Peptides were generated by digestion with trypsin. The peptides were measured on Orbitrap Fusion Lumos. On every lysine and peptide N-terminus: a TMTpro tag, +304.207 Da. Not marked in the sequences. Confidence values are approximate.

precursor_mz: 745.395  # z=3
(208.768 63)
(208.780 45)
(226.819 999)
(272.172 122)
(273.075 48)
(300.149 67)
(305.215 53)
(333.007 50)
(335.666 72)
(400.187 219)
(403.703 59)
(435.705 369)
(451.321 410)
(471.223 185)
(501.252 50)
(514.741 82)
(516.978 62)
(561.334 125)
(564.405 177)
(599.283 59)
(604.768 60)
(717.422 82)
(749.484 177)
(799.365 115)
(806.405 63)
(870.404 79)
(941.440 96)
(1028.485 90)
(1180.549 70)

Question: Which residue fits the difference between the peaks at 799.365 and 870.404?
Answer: Observed 71.039, residue mass 71.037, matched to alanine (A).

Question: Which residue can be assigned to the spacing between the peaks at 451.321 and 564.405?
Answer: The interval measures 113.084 and matches leucine or isoleucine (L/I), residue mass 113.084.

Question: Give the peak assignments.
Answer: 451.321 (y1 +K), 564.405 (y2 +I), 749.484 (y4 +GQ), 599.283 (b2 +M(ox)M(ox)), 799.365 (b4 +AE), 870.404 (b5 +A), 941.440 (b6 +A), 806.405 (b5-CH4SO), 1180.549 (b9-CH4SO), 305.215 (whole tag)

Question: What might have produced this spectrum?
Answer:
  M(ox)M(ox)AEAASTDVAAGQIK | 0.99

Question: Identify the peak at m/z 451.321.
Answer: Ion y1 is the peak at m/z 451.321: the last residue (K), charge 1+.

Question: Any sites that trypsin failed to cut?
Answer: Zero.

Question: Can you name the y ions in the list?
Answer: y1, y2 and y4.